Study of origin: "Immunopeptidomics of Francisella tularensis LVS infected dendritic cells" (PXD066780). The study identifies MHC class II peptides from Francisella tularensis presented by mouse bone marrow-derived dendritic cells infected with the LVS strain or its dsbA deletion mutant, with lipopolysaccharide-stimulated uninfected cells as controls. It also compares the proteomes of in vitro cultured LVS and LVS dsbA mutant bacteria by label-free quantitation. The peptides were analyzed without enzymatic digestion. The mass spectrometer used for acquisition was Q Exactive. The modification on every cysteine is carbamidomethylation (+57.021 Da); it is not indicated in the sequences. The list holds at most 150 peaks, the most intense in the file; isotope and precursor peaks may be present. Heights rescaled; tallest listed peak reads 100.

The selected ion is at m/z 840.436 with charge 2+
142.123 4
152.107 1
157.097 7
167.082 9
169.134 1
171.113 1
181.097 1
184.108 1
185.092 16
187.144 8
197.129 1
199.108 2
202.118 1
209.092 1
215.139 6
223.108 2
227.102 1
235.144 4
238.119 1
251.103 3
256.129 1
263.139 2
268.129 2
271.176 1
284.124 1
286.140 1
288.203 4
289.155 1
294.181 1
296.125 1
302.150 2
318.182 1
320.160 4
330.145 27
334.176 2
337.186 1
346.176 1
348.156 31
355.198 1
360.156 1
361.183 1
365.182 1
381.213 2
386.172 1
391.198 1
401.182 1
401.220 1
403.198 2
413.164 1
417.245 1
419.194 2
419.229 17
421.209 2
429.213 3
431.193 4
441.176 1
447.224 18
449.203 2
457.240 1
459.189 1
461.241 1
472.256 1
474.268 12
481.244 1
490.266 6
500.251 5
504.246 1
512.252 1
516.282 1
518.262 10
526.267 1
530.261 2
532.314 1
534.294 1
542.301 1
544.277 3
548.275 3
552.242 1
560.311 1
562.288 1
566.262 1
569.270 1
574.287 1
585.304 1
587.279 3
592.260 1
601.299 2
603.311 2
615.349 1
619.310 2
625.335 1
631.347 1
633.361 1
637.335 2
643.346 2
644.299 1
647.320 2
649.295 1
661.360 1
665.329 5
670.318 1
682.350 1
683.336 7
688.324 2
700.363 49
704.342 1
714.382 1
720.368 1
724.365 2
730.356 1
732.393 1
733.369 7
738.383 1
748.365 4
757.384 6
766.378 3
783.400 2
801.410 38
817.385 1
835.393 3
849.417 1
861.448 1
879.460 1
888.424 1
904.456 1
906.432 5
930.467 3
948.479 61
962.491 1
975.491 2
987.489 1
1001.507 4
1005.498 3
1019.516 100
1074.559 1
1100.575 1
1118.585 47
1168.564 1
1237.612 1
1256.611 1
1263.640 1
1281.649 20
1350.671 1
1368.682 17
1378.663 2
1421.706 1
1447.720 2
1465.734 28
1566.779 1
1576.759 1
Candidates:
  ITPSYVAFTPEGERL, probability 0.99
PTMs: none; Elemental formula: C77H118N18O24; Monoisotopic mass: 1678.8566 Da; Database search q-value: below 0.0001; Residues whose order the peaks leave open: R14-L15
Labelled peaks: 157.097: internal PS-CO, 167.082: internal PS-H2O, 171.113: internal VA, 181.097: internal TP-H2O, 185.092: internal PS, 187.144: a2, 197.129: b2-H2O, 199.108: internal TP, 209.092: internal PE-H2O, 215.139: b2, 223.108: internal SY-CO, 227.102: internal PE, 235.144: internal YV-CO, 251.103: internal SY, 263.139: internal YV, 268.129: internal TPS-H2O, 271.176: y2-NH3, 284.124: internal PEG, 286.140: internal TPS, 288.203: y2, 294.181: b3-H2O, 302.150: internal AFT-H2O, 318.182: internal VAF, 320.160: internal AFT, 330.145: internal PSY-H2O, 334.176: internal YVA, 346.176: internal FTP, 348.156: internal PSY, 381.213: b4-H2O, 413.164: internal PEGE, 417.245: y3, 419.229: internal VAFT, 421.209: internal SYVA, 447.224: internal PSYV, 449.203: internal TPSY, 457.240: y4-NH3, 474.268: y4, 481.244: internal YVAF, 518.262: internal PSYVA, 534.294: a5, 544.277: b5-H2O, 562.288: b5, 569.270: internal PEGER, 585.304: y5-H2O, 603.311: y5, 633.361: a6, 643.346: b6-H2O, 661.360: b6, 665.329: internal PSYVAF, 682.350: y6-H2O, 683.336: y6-NH3, 700.363: y6, 714.382: b7-H2O, 724.365: y13-H2O 2+, 732.393: b7, 733.369: y13 2+, 766.378: b14-NH3 2+, 783.400: y7-H2O, 801.410: y7, 861.448: b8-H2O, 879.460: b8, 930.467: y8-H2O, 948.479: y8, 962.491: b9-H2O, 1001.507: y9-H2O, 1019.516: y9, 1100.575: y10-H2O, 1118.585: y10, 1281.649: y11, 1350.671: y12-H2O, 1368.682: y12, 1447.720: y13-H2O, 1465.734: y13, 1566.779: y14